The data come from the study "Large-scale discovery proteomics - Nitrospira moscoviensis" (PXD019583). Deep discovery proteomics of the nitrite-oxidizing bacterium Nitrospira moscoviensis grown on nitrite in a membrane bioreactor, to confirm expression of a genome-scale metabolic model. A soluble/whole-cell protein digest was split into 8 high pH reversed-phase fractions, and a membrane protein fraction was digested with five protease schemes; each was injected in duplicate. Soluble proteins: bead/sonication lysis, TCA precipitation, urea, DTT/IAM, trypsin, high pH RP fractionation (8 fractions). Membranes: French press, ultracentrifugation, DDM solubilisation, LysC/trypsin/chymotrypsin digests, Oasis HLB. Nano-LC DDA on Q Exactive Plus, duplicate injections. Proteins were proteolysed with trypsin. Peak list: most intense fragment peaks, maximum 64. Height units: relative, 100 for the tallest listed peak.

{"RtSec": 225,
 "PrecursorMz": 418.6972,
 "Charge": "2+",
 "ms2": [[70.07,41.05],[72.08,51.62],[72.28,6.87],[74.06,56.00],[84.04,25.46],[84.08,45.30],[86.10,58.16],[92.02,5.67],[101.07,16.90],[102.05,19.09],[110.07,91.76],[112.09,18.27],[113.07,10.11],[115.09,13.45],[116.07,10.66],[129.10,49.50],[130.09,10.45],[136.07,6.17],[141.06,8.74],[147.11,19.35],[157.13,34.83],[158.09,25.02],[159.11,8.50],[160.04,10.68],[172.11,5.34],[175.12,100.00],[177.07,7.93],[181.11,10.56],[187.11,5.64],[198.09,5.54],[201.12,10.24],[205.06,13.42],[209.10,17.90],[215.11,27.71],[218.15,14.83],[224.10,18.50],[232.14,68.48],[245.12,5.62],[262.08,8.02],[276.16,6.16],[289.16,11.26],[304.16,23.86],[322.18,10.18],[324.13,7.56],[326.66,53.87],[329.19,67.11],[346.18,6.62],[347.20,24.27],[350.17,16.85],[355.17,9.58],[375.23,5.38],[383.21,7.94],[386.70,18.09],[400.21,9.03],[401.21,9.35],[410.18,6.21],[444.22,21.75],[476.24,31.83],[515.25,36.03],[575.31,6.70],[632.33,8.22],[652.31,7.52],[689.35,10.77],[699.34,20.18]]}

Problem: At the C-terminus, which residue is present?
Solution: Arginine, i.e. R.

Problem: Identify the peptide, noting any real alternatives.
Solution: M(+15.99)GGVEATR
Est. probability: 99%
Other contenders: none found

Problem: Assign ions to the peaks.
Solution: 72.08 = imm. V | 74.06 = imm. T | 84.04 = imm. E-H2O | 102.05 = imm. E | 112.09 = imm. R-NH3 | 141.06 = b2-CH4SO | 158.09 = y1-NH3 | 175.12 = y1 | 177.07 = a2 | 198.09 = b3-CH4SO | 205.06 = b2 | 262.08 = b3 | 276.16 = y2 | 329.19 = y3-H2O | 347.20 = y3 | 386.70 = precursor-CH4SO^2+ | 410.18 = precursor-NH3^2+ | 476.24 = y4 | 575.31 = y5 | 632.33 = y6 | 689.35 = y7

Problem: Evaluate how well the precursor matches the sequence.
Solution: m/z calculated: 418.7002. Resulting error: -7.1 ppm.